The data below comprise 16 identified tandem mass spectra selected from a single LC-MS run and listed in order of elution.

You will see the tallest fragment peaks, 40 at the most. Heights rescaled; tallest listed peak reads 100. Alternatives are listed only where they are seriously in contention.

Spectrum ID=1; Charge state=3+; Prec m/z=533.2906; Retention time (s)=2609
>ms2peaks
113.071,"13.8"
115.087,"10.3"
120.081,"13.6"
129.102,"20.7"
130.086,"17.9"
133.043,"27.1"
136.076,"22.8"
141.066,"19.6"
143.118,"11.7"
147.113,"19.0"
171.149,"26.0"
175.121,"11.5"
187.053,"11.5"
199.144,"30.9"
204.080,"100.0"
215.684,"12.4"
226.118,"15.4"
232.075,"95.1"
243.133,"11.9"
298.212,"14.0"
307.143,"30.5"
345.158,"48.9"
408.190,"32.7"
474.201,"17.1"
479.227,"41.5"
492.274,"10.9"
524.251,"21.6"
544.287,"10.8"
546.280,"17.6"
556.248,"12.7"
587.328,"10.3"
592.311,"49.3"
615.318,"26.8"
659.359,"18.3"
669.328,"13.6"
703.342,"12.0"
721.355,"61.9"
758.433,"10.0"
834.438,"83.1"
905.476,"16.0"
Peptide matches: {"RASQTAPQVLFSHR": "90%"}
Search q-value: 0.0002
Annotated peaks: 175.121 (y1) | 546.280 (y4) | 659.359 (y5) | 758.433 (y6) | 492.274 (y8^2) | 544.287 (b5) | 615.318 (b6) | 587.328 (a6) | 120.081 (imm. F)

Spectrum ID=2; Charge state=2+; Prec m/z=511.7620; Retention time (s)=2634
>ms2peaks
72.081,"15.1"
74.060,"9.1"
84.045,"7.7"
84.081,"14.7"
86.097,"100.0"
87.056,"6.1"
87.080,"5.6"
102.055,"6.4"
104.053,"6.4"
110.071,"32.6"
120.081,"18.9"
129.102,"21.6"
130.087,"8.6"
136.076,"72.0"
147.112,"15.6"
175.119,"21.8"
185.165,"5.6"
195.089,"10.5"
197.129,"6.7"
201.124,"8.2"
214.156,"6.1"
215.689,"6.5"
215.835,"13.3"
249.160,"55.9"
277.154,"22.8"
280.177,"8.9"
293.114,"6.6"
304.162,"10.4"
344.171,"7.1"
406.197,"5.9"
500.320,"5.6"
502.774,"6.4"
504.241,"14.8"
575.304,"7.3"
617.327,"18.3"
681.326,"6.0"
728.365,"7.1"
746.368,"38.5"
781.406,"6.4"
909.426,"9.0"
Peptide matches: {"LYELAEER": "99%"}
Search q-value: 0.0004
Annotated peaks: 175.119 (y1) | 304.162 (y2) | 504.241 (y4) | 617.327 (y5) | 746.368 (y6) | 909.426 (y7) | 277.154 (b2) | 406.197 (b3) | 728.365 (y6-18) | 249.160 (a2) | 293.114 (internal-YE) | 84.045 (imm. E-18) | 86.097 (imm. L/I) | 102.055 (imm. E) | 136.076 (imm. Y)

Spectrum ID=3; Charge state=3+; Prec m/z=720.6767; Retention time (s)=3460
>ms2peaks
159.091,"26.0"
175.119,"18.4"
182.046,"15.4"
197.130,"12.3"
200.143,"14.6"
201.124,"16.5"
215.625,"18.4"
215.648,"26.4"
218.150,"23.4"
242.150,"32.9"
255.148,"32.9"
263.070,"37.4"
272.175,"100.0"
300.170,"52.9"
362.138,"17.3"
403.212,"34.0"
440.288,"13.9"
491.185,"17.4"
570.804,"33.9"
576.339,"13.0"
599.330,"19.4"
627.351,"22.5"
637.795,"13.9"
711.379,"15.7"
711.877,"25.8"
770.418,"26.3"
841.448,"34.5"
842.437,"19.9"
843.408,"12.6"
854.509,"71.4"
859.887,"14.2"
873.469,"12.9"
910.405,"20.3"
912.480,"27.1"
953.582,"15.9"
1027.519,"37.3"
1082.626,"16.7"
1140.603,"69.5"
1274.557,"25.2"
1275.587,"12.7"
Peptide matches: {"AAVVTSEEVGDDFEHVEAQK": "90%"}
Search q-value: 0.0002
Annotated peaks: 711.379 (y6) | 1274.557 (y11) | 637.795 (y11^2) | 859.887 (y15^2) | 910.405 (y16^2) | 242.150 (b3)

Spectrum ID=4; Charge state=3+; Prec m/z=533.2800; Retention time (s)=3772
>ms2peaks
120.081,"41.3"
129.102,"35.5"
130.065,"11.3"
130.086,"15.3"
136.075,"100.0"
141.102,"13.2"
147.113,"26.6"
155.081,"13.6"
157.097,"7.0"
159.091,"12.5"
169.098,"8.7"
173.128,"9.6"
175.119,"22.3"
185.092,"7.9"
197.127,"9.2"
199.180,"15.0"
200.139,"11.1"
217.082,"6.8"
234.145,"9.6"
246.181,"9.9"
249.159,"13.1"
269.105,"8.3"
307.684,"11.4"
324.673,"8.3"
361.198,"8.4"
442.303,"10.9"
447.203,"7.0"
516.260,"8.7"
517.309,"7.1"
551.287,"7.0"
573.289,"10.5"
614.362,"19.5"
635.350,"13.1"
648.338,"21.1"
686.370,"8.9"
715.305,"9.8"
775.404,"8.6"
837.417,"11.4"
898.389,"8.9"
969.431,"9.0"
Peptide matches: {"SPNISHYLLGFHGR": "90%"}
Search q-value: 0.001
Annotated peaks: 175.119 (y1) | 573.289 (y5) | 686.370 (y6) | 185.092 (b2) | 157.097 (a2) | 120.081 (imm. F) | 136.075 (imm. Y)

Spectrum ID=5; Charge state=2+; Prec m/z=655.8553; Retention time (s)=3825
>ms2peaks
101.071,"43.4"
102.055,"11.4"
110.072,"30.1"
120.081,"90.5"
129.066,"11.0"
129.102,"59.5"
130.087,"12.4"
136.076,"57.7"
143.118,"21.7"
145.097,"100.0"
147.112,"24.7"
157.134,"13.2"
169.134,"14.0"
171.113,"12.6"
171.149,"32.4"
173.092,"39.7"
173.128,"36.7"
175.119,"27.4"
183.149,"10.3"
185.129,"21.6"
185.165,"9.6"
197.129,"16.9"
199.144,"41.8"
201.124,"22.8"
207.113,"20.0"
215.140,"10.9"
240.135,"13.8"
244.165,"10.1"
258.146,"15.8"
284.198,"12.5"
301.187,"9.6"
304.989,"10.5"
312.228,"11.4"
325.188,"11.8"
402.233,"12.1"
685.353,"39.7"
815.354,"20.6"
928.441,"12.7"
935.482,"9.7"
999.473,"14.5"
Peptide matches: {"VVIALGDYM[+15.9949]SVK": "90%"}
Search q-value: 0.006
Annotated peaks: 147.112 (y1) | 815.354 (y7) | 928.441 (y8) | 999.473 (y9) | 199.144 (b2) | 312.228 (b3) | 129.102 (y1-18) | 130.087 (y1-17) | 935.482 (y9-64) | 171.149 (a2) | 284.198 (internal-VIA) | 136.076 (imm. Y)

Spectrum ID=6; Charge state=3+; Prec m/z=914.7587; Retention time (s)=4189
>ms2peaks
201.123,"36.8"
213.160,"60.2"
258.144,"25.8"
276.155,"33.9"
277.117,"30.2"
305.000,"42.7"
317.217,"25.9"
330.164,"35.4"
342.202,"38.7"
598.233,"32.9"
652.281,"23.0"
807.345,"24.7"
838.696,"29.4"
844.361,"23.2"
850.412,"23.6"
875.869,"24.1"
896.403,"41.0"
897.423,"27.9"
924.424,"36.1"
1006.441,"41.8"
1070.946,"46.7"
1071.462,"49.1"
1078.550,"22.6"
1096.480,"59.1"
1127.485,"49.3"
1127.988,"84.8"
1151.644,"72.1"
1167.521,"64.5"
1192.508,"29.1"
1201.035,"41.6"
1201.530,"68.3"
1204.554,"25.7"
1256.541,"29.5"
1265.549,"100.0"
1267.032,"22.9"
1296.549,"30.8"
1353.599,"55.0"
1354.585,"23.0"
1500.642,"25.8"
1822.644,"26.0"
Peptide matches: {"LVEFLENFHTDRTEDEQFTDEK": "90%"}
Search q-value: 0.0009
Annotated peaks: 276.155 (y2) | 896.403 (y7) | 807.345 (y13^2) | 875.869 (y14^2) | 1006.441 (y16^2) | 1070.946 (y17^2) | 1127.485 (y18^2) | 1201.035 (y19^2) | 1265.549 (y20^2) | 213.160 (b2) | 342.202 (b3) | 258.144 (y2-18) | 1192.508 (y19-17^2) | 1256.541 (y20-18^2) | 1167.521 (b19-18^2) | 277.117 (internal-EF) | 1127.988 (y18^2 M+1) | 1201.530 (y19^2 M+1)

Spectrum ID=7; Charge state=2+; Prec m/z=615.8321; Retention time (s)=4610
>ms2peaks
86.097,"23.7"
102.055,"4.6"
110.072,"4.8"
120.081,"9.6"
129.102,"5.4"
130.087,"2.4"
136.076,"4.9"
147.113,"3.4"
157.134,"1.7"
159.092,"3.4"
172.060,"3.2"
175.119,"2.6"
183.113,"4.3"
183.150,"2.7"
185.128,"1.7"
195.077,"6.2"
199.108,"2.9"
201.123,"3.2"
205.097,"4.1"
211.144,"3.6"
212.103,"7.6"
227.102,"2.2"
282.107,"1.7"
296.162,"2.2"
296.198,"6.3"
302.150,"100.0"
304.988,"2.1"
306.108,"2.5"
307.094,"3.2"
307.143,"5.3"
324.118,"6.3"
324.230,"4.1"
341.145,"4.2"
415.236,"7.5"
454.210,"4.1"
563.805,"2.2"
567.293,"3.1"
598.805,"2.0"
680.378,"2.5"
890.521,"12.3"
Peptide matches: {"NPEPLLLFC[+57.0215]K": "99%"}
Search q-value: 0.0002
Annotated peaks: 147.113 (y1) | 307.143 (y2) | 454.210 (y3) | 567.293 (y4) | 680.378 (y5) | 890.521 (y7) | 212.103 (b2) | 341.145 (b3) | 129.102 (y1-18) | 130.087 (y1-17) | 195.077 (b2-17) | 324.118 (b3-17) | 324.230 (internal-PLL) | 86.097 (imm. L/I) | 102.055 (imm. E) | 120.081 (imm. F)

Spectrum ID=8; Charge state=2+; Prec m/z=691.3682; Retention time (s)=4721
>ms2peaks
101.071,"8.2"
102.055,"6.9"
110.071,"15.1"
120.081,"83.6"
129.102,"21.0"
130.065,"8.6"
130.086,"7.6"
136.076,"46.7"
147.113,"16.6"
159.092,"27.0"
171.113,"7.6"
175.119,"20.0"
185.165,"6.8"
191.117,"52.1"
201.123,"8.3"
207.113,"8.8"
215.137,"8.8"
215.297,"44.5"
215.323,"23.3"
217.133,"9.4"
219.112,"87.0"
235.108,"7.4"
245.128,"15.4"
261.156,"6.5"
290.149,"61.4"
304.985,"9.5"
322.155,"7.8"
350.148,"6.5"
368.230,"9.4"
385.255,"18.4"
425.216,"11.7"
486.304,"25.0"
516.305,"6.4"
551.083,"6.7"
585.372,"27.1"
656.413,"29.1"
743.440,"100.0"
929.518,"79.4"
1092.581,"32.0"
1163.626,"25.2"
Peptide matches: {"AFAYWSAVTPLR": "99%"}
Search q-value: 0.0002
Annotated peaks: 175.119 (y1) | 385.255 (y3) | 486.304 (y4) | 585.372 (y5) | 656.413 (y6) | 743.440 (y7) | 929.518 (y8) | 1092.581 (y9) | 1163.626 (y10) | 219.112 (b2) | 290.149 (b3) | 368.230 (y3-17) | 191.117 (a2) | 171.113 (internal-AV) | 201.123 (internal-VT) | 207.113 (internal-AY-28) | 235.108 (internal-AY) | 322.155 (internal-YW-28) | 350.148 (internal-YW) | 120.081 (imm. F) | 136.076 (imm. Y) | 159.092 (imm. W)

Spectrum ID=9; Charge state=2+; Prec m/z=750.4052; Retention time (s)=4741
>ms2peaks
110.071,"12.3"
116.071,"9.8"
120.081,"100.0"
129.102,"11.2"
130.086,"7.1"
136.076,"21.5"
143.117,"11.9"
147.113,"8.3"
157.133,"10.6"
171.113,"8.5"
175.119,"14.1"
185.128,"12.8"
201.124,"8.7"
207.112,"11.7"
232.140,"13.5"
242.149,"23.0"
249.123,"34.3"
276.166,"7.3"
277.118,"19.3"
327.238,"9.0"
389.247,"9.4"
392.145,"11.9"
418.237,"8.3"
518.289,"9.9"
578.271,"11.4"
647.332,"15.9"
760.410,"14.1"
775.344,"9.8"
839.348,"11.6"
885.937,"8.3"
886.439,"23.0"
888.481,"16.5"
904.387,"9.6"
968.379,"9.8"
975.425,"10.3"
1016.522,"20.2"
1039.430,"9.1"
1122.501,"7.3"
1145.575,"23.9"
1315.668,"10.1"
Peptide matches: {"IAGLEQQIEELTR": "99%"}
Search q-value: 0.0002
Annotated peaks: 175.119 (y1) | 276.166 (y2) | 389.247 (y3) | 518.289 (y4) | 647.332 (y5) | 760.410 (y6) | 888.481 (y7) | 1016.522 (y8) | 1145.575 (y9) | 1315.668 (y11) | 185.128 (b2) | 242.149 (b3) | 157.133 (a2)

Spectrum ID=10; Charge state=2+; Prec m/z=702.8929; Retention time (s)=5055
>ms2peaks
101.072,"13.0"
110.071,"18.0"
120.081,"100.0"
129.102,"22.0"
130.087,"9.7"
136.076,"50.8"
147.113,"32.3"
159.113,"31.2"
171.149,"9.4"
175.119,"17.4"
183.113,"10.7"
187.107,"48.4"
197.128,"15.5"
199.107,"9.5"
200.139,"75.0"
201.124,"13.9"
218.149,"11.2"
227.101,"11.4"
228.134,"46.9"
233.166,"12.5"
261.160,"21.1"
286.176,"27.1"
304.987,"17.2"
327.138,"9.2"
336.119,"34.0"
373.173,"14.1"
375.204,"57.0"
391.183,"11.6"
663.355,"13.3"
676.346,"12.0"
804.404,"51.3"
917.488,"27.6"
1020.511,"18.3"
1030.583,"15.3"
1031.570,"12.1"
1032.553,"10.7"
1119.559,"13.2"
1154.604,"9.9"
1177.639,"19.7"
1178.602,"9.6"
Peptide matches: {"NLFLLGATAIEDK": "99%"}
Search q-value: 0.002
Annotated peaks: 147.113 (y1) | 391.183 (y3) | 676.346 (y6) | 804.404 (y8) | 917.488 (y9) | 1030.583 (y10) | 1177.639 (y11) | 228.134 (b2) | 375.204 (b3) | 129.102 (y1-18) | 130.087 (y1-17) | 373.173 (y3-18) | 200.139 (a2) | 233.166 (internal-LF-28) | 261.160 (internal-LF) | 286.176 (internal-TAI) | 120.081 (imm. F)

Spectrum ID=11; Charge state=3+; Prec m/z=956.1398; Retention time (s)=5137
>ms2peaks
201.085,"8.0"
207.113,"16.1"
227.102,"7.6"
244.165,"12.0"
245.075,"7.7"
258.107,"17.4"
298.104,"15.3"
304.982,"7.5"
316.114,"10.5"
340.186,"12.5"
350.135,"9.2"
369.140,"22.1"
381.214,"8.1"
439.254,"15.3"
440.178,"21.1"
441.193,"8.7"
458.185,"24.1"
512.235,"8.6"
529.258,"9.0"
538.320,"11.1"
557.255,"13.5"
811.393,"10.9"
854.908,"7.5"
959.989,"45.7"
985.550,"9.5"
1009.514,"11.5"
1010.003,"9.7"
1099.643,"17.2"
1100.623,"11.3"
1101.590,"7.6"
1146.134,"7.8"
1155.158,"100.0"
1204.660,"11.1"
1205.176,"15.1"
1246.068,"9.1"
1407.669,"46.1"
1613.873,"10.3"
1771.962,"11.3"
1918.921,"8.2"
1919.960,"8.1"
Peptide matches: {"SFDEGEALVPISTLPHYAQPAFEGYK": "90%"}
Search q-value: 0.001
Annotated peaks: 811.393 (y7) | 1407.669 (y12) | 854.908 (y15^2) | 959.989 (y17^2) | 1009.514 (y18^2) | 1101.590 (y20^2) | 350.135 (b3) | 207.113 (a2) | 258.107 (internal-GEA) | 298.104 (internal-EGE-18) | 316.114 (internal-EGE)

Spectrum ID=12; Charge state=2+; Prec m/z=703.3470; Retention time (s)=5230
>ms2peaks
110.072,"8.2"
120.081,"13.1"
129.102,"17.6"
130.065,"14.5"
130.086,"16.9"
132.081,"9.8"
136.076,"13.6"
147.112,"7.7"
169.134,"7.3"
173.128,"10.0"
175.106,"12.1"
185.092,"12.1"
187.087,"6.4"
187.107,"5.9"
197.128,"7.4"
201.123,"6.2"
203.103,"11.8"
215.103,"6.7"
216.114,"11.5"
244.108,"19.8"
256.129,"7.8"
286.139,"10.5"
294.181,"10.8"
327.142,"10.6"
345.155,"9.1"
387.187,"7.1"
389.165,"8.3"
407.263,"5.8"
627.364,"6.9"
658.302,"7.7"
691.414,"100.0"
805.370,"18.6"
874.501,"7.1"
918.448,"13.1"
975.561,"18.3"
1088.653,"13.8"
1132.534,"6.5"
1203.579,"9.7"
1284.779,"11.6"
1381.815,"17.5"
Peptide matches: {"TTADVIFC[+57.0215]FGFK": "99%"}
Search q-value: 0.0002
Annotated peaks: 147.112 (y1) | 294.181 (y2) | 658.302 (y5) | 805.370 (y6) | 918.448 (y7) | 1132.534 (y9) | 1203.579 (y10) | 203.103 (b2) | 389.165 (b4) | 129.102 (y1-18) | 130.086 (y1-17) | 185.092 (b2-18) | 256.129 (b3-18) | 175.106 (a2) | 286.139 (internal-ADV) | 387.187 (internal-TADV) | 120.081 (imm. F)

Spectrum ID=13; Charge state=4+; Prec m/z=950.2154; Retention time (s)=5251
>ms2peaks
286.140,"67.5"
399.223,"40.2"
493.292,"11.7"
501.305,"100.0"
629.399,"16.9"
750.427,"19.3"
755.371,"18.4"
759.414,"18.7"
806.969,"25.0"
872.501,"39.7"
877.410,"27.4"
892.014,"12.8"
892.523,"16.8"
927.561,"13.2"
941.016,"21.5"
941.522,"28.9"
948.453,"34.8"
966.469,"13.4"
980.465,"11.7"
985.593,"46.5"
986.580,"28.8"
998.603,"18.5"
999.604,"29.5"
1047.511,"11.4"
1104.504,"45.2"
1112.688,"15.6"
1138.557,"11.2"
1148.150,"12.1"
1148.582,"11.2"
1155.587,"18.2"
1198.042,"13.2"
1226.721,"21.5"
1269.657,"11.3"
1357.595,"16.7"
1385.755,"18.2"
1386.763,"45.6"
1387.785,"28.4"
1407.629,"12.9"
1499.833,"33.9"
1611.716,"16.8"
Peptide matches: {"RPFGISTLIVGFDYDGTPHLYQTDPSGTYHEWK": "90%"}
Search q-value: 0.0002
Annotated peaks: 1104.504 (y9) | 1611.716 (y13) | 1198.042 (y20^2) | 1357.595 (y23^2) | 1047.511 (y27^3) | 759.414 (b7) | 872.501 (b8) | 985.593 (b9) | 493.292 (b9^2) | 1385.755 (b13-18) | 1386.763 (b13-17)

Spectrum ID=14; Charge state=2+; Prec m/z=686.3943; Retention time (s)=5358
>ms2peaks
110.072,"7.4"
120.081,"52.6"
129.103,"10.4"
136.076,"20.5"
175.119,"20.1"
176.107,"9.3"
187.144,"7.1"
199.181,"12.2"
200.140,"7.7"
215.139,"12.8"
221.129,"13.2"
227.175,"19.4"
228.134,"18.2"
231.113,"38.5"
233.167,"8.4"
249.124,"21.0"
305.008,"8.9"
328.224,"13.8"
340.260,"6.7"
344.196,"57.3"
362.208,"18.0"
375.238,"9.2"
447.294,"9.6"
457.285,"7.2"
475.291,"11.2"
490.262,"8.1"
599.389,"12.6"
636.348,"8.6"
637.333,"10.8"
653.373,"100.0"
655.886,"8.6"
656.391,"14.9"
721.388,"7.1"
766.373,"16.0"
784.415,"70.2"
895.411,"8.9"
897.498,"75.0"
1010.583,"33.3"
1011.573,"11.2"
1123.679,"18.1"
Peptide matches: {"FTLLLMPNGPIR": "99%"}
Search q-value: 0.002
Annotated peaks: 175.119 (y1) | 653.373 (y6) | 784.415 (y7) | 897.498 (y8) | 1010.583 (y9) | 249.124 (b2) | 362.208 (b3) | 475.291 (b4) | 636.348 (y6-17) | 231.113 (b2-18) | 344.196 (b3-18) | 457.285 (b4-18) | 221.129 (a2) | 447.294 (a4) | 187.144 (internal-TL-28) | 199.181 (internal-LL-28) | 215.139 (internal-TL) | 227.175 (internal-LL) | 328.224 (internal-TLL) | 340.260 (internal-LLL) | 120.081 (imm. F)

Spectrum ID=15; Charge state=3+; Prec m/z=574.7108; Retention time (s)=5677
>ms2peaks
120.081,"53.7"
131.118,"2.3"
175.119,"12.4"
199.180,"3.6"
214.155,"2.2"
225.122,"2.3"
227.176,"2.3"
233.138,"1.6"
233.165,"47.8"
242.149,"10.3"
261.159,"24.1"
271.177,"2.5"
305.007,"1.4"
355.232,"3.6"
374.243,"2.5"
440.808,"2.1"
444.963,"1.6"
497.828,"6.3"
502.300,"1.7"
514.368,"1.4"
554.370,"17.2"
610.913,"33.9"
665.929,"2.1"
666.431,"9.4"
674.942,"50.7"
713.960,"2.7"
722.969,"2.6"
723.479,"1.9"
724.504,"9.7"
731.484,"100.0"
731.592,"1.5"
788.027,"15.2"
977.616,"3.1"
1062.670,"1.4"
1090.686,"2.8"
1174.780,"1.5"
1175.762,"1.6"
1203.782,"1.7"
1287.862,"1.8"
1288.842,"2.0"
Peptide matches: {"FLLQLINRPLLILR": "99%"}
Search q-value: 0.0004
Annotated peaks: 175.119 (y1) | 514.368 (y4) | 724.504 (y6) | 440.808 (y7^2) | 497.828 (y8^2) | 554.370 (y9^2) | 610.913 (y10^2) | 674.942 (y11^2) | 731.484 (y12^2) | 788.027 (y13^2) | 261.159 (b2) | 374.243 (b3) | 502.300 (b4) | 271.177 (y2-17) | 977.616 (y8-17) | 1203.782 (y10-17) | 666.431 (y11-17^2) | 722.969 (y12-17^2) | 233.165 (a2) | 199.180 (internal-LL-28) | 214.155 (internal-LQ-28) | 227.176 (internal-LL) | 242.149 (internal-LQ) | 355.232 (internal-LLQ) | 120.081 (imm. F)

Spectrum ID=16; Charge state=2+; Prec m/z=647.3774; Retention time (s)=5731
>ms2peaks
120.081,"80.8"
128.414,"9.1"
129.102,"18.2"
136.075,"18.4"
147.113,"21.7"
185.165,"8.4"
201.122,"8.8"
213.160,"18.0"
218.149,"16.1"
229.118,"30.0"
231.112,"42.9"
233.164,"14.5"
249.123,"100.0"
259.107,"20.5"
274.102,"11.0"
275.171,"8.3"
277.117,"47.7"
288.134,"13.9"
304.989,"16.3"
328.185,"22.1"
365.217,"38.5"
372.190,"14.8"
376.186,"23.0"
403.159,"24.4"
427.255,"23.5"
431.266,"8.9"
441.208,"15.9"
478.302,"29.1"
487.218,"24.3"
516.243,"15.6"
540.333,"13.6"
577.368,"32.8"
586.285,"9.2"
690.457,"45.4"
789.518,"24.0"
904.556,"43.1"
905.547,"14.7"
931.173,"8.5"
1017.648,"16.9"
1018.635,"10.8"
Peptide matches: {"EFLDVIVIFAK": "99%"}
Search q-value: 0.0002
Annotated peaks: 147.113 (y1) | 218.149 (y2) | 365.217 (y3) | 478.302 (y4) | 577.368 (y5) | 690.457 (y6) | 789.518 (y7) | 904.556 (y8) | 1017.648 (y9) | 277.117 (b2) | 129.102 (y1-18) | 201.122 (y2-17) | 259.107 (b2-18) | 372.190 (b3-18) | 487.218 (b4-18) | 586.285 (b5-18) | 249.123 (a2) | 185.165 (internal-VI-28) | 213.160 (internal-VI) | 229.118 (internal-LD) | 328.185 (internal-LDV) | 376.186 (internal-FLD) | 427.255 (internal-DVIV) | 431.266 (internal-VIFA) | 120.081 (imm. F)

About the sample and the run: Digestion protease: trypsin. Precursors were fragmented using HCD; instrument: Q Exactive HF-X.